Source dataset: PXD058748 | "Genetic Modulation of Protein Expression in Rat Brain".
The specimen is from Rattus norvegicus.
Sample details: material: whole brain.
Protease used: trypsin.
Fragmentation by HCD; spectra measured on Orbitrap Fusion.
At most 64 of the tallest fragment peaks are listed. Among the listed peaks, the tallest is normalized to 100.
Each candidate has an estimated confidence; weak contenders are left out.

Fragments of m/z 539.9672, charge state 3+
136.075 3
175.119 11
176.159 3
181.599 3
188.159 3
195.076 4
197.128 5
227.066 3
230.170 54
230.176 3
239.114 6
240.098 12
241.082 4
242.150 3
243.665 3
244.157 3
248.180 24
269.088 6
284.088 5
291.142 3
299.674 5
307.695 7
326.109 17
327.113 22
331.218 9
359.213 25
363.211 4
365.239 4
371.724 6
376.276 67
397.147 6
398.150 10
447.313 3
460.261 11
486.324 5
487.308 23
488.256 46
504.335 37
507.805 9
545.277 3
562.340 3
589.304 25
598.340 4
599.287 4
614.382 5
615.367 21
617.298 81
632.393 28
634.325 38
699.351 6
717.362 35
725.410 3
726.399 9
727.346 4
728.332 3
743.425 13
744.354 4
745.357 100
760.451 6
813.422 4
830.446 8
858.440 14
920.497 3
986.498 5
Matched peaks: 376.276 y1; 504.335 y2; 632.393 y3; 760.451 y4; 359.213 b1; 488.256 b2; 617.298 b3; 745.357 b4; 858.440 b5; 986.498 b6; 486.324 y2-H2O; 487.308 y2-NH3; 244.157 y2-NH3²⁺; 614.382 y3-H2O; 615.367 y3-NH3; 743.425 y4-NH3; 599.287 b3-H2O; 727.346 b4-H2O; 728.332 b4-NH3; 331.218 a1; 460.261 a2; 589.304 a3; 717.362 a4; 830.446 a5; 242.150 int QL; 230.170 whole tag
Match: (tmt)-EEEQLQQQK(tmt)
ID confidence: 99%
Molecular formula: C63[13C]8H118N16[15N]2O24
Error: +1.4 ppm
Backbone bonds with an ion: 8 of 8
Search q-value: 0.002
Protein: Ubiquitin carboxyl-terminal hydrolase 8 (Usp8, D3ZN39)
Residues: 129-137
Order not shown by the fragments: none